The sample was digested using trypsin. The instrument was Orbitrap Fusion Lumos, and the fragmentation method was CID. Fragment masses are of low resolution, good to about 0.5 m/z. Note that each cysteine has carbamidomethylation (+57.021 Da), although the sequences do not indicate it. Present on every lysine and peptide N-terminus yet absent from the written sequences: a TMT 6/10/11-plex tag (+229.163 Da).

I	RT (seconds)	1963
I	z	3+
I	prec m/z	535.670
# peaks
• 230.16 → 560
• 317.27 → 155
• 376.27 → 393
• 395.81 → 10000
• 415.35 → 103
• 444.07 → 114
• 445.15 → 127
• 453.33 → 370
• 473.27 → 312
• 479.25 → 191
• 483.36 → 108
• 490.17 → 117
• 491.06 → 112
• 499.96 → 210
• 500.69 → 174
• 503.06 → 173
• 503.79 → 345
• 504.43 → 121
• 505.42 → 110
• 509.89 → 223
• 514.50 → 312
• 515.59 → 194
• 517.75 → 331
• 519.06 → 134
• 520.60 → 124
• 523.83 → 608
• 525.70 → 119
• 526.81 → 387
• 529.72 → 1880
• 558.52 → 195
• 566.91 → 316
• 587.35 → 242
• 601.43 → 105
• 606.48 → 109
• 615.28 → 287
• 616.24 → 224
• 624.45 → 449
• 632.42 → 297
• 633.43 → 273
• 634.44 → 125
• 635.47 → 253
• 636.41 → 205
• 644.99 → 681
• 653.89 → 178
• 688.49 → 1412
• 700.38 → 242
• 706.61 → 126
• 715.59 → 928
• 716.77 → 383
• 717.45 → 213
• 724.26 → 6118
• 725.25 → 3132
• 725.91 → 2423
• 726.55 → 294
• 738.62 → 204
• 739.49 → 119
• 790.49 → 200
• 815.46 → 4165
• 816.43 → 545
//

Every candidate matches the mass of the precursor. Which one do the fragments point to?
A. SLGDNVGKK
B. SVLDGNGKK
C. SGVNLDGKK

C
Counting the matched b and y ions gives 9 for A, 8 for B and 14 for C.

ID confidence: 99%
Matched peaks:
m/z 376.27: y(1)
m/z 395.81: y(3)(2+)
m/z 453.33: y(4)(2+)
m/z 473.27: b(3)
m/z 509.89: y(5)(2+)
m/z 529.72: p-18(3+)
m/z 566.91: y(6)(2+)
m/z 587.35: b(4)
m/z 644.99: y(8)(2+)
m/z 700.38: b(5)
m/z 715.59: y(2)-18
m/z 716.77: y(2)-18 isotope
m/z 790.49: y(3)
m/z 815.46: b(6)
m/z 816.43: b(6) isotope